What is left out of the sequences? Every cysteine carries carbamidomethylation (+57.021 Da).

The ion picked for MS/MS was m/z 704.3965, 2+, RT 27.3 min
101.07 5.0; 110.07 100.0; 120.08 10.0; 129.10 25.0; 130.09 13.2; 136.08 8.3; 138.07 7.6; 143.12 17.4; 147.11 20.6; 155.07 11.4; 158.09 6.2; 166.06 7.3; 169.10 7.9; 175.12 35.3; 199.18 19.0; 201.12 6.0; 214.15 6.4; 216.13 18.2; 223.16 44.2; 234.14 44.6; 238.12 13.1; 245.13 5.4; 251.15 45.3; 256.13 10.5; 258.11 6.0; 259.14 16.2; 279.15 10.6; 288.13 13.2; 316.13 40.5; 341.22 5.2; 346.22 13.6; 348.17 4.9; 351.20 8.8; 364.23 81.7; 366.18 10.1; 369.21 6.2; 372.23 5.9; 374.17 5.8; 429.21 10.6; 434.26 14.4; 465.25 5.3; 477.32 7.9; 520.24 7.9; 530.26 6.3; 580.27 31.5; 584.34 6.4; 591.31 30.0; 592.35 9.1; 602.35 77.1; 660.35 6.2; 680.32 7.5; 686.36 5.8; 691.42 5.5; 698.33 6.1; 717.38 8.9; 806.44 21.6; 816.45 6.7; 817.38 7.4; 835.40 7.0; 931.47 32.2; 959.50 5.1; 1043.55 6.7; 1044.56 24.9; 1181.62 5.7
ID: IIHIDVDPASISK 99%
Molecular formula: C63H106N16O20
Precursor error: +1.1 ppm
Explained intensity: 69%
Precursor neutral mass: 1406.778 Da
Fragment assignments:
101.07 5.0 (n/a); 110.07 100.0 (H immonium); 120.08 10.0 (n/a); 129.10 25.0 (y1-H2O); 130.09 13.2 (y1-NH3); 136.08 8.3 (n/a); 138.07 7.6 (n/a); 143.12 17.4 (n/a); 147.11 20.6 (y1); 155.07 11.4 (n/a); 158.09 6.2 (n/a); 166.06 7.3 (n/a); 169.10 7.9 (int. PA); 175.12 35.3 (n/a); 199.18 19.0 (a2); 201.12 6.0 (int. SI); 214.15 6.4 (n/a); 216.13 18.2 (y2-H2O); 223.16 44.2 (int. IH-CO); 234.14 44.6 (y2); 238.12 13.1 (int. PAS-H2O); 245.13 5.4 (n/a); 251.15 45.3 (int. IH); 256.13 10.5 (int. PAS); 258.11 6.0 (n/a); 259.14 16.2 (n/a); 279.15 10.6 (n/a); 288.13 13.2 (n/a); 316.13 40.5 (n/a); 341.22 5.2 (n/a); 346.22 13.6 (b3-H2O); 348.17 4.9 (n/a); 351.20 8.8 (n/a); 364.23 81.7 (b3); 366.18 10.1 (int. HID); 369.21 6.2 (int. PASI); 372.23 5.9 (n/a); 374.17 5.8 (n/a); 429.21 10.6 (n/a); 434.26 14.4 (y4); 465.25 5.3 (int. HIDV); 477.32 7.9 (b4); 520.24 7.9 (n/a); 530.26 6.3 (n/a); 580.27 31.5 (n/a); 584.34 6.4 (y6-H2O); 591.31 30.0 (y11++); 592.35 9.1 (b5); 602.35 77.1 (y6); 660.35 6.2 (n/a); 680.32 7.5 (n/a); 686.36 5.8 (n/a); 691.42 5.5 (b6); 698.33 6.1 (n/a); 717.38 8.9 (y7); 806.44 21.6 (b7); 816.45 6.7 (y8); 817.38 7.4 (n/a); 835.40 7.0 (n/a); 931.47 32.2 (y9); 959.50 5.1 (n/a); 1043.55 6.7 (b10-H2O); 1044.56 24.9 (y10); 1181.62 5.7 (y11)

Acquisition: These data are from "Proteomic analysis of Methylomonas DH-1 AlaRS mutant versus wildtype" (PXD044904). The sample material stems from Methylomonas sp. The study asks why a single-point mutation (L219M) in alanyl-tRNA synthetase raises lactate tolerance in the methanotroph Methylomonas sp. DH-1. Whole-cell proteomes of strains carrying wild-type AlaRS or AlaRS L219M were compared under normal growth and lactate stress. The digesting enzyme was trypsin. MS2 spectra: HCD, acquired on Q Exactive Plus.